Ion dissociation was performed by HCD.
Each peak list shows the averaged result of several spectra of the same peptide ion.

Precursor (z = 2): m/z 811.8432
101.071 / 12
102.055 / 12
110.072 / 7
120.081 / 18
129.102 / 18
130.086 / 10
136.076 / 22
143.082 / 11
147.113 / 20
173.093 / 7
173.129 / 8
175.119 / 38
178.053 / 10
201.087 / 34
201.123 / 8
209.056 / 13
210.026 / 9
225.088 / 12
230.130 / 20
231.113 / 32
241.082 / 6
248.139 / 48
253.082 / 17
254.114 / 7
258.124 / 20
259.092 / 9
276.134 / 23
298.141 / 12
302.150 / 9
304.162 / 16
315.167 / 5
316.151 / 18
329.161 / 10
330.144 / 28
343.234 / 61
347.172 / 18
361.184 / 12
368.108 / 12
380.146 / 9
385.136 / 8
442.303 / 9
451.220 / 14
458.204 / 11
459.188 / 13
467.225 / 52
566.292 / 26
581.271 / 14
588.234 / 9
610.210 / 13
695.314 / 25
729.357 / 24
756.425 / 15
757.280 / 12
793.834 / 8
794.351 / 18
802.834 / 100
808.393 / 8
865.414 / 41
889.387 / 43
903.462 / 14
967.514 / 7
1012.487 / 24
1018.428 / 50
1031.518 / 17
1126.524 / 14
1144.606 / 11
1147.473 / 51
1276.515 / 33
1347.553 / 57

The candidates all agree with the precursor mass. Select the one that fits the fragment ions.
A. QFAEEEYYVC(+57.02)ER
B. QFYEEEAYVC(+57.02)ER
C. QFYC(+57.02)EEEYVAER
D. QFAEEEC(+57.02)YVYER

D, which is QFAEEEC(+57.02)YVYER. The number of matched b and y ions is 9 for A, 4 for B, 4 for C and 12 for D.

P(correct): 0.99
Annotation:
* 101.071 = a1
* 102.055 = imm E
* 120.081 = imm F
* 136.076 = imm Y
* 173.093 = internal-AE-CO
* 175.119 = y1
* 201.087 = internal-AE
* 241.082 = internal-EE-H2O
* 248.139 = a2
* 258.124 = b2-H2O
* 259.092 = internal-EE
* 276.134 = b2
* 304.162 = y2
* 329.161 = b3-H2O
* 330.144 = b3-NH3
* 347.172 = b3
* 458.204 = b4-H2O
* 459.188 = b4-NH3
* 467.225 = y3
* 566.292 = y4
* 588.234 = b5-NH3
* 729.357 = y5
* 802.834 = p-H2O 2+
* 889.387 = y6
* 1018.428 = y7
* 1147.473 = y8
* 1276.515 = y9
* 1347.553 = y10